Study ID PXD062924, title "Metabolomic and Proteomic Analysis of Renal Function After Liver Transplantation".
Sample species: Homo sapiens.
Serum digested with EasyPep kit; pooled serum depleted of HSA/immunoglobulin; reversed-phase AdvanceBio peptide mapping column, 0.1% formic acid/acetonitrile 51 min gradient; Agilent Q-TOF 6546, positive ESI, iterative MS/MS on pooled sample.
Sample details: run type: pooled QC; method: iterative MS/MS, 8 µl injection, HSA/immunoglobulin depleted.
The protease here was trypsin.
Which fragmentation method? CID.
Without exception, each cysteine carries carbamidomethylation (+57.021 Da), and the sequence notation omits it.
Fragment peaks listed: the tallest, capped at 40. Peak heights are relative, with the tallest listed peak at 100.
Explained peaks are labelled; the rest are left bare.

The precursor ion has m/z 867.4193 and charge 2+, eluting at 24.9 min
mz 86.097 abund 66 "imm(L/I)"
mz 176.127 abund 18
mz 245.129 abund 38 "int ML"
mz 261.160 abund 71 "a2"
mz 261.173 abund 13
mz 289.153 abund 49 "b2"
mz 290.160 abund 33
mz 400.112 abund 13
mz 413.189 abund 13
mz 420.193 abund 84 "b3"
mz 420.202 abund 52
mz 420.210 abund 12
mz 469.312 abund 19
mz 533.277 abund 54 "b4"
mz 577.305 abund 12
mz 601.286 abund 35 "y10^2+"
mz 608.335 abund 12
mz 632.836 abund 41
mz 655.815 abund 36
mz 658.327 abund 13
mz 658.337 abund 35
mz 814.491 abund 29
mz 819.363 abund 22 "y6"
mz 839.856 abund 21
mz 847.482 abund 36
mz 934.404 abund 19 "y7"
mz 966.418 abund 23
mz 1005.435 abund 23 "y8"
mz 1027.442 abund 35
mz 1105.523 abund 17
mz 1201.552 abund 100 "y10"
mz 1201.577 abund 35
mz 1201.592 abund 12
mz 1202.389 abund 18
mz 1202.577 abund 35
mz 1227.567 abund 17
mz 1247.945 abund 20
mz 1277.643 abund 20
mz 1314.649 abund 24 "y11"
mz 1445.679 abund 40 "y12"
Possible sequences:
#1 [Delta:H(2)C(2)]-YVMLPVADQDQCIR: 40%
Neutral mass: 1732.824 Da